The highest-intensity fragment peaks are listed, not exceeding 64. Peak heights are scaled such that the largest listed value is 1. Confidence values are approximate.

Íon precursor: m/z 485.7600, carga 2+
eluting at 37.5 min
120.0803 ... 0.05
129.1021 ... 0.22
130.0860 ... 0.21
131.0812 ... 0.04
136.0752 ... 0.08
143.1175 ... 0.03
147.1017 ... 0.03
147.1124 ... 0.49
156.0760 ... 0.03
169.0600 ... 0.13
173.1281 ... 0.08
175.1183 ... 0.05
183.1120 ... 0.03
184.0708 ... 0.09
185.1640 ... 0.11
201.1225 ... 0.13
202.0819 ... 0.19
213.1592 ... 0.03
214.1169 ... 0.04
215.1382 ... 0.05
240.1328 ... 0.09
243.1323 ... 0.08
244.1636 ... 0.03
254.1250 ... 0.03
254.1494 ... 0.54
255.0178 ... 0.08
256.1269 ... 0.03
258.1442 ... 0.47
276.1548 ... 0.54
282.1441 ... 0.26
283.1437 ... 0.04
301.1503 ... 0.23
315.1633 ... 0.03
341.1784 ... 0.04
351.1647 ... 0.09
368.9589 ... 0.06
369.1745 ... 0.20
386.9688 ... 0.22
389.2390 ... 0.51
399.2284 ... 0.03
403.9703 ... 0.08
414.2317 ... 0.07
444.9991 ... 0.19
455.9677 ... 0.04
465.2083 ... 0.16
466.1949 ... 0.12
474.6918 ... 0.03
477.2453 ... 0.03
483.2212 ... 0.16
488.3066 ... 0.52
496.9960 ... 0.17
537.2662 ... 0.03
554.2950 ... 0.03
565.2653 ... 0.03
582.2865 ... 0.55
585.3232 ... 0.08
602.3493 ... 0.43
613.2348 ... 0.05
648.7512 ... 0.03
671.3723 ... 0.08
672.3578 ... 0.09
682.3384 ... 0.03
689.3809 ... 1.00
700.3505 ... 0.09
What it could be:
1) [-17.0265]-QGISNVIEK (0.90)
Mods: cyclisation to pyroglutamate on the N-terminus
Molecular formula: C42H71N11O15
Matched intensity: 83%
Cleavages seen: 7 of 8
Source protein: Protein FAM114A2 (FAM114A2, Q9NRY5)
Position in protein: 105-113
Order not shown by the fragments: Q1-G2
Labelled peaks: 147.1124 [y1] | 276.1548 [y2] | 389.2390 [y3] | 488.3066 [y4] | 602.3493 [y5] | 689.3809 [y6] | 169.0600 [b2] | 282.1441 [b3] | 369.1745 [b4] | 483.2212 [b5] | 582.2865 [b6] | 129.1021 [y1-H2O] | 130.0860 [y1-NH3] | 258.1442 [y2-H2O] | 585.3232 [y5-NH3] | 671.3723 [y6-H2O] | 672.3578 [y6-NH3] | 351.1647 [b4-H2O] | 465.2083 [b5-H2O] | 466.1949 [b5-NH3] | 565.2653 [b6-NH3] | 254.1494 [a3] | 341.1784 [a4] | 554.2950 [a6] | 477.2453 [prec-NH3(2+)] | 173.1281 [IS-CO internal] | 183.1120 [IS-H2O internal] | 184.0708 [SN-H2O internal] | 185.1640 [VI-CO internal] | 201.1225 [IS internal] | 202.0819 [SN internal] | 213.1592 [VI internal] | 214.1169 [NV internal] | 215.1382 [IE-CO internal] | 243.1323 [IE internal] | 301.1503 [SNV internal] | 315.1633 [ISN internal] | 414.2317 [ISNV internal]

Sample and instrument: The biological material was derived from Homo sapiens. Fragmentation used: HCD.